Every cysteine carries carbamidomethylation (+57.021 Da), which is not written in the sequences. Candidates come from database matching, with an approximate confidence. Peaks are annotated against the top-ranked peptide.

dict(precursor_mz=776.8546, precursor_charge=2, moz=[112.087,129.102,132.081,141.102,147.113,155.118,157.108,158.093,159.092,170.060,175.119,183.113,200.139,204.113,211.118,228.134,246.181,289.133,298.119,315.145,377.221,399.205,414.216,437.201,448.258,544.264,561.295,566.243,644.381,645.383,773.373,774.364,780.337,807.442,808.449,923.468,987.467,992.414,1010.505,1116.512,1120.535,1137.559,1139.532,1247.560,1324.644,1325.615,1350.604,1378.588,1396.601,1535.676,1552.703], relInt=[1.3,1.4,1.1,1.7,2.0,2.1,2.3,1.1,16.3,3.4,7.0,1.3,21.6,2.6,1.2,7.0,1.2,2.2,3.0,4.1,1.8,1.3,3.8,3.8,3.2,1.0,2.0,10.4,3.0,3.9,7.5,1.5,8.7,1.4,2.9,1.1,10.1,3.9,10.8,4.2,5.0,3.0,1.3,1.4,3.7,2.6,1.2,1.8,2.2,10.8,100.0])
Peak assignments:
175.119  y1
437.201  y3
566.243  y4
780.337  y6
992.414  y8
1396.601  y11
561.295  b4
773.373  b6
987.467  b8
1116.512  b9
1247.560  b10
1378.588  b11
157.108  y1-H2O
158.093  y1-NH3
289.133  y2-NH3
211.118  b2-NH3
544.264  b4-NH3
1350.604  a11
1552.703  p
112.087  imm R-NH3
159.092  imm W
Match: RAWFPDVDEMMR
Chance of being right: 99%
Calculated mass: 1551.6963 Da | Error: -1.0 ppm | Explained intensity: 63% | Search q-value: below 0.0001 | Observed mass: 1551.695 Da | Stretches of unproven order: A2-F4, P5-D6, V7-D8

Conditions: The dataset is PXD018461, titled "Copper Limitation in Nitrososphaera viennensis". The sample derives from Nitrososphaera viennensis EN76. The sample: strain: EN76; material: cells; treatment: copper limitation (TETA chelator); time: 13 days; extract: TRIzol protein extract. The peptides come from proteins digested with trypsin. Instrument used: Q Exactive Plus. Peaks come from MaxQuant's processed lists, in which most multiply charged fragments are given as 1+.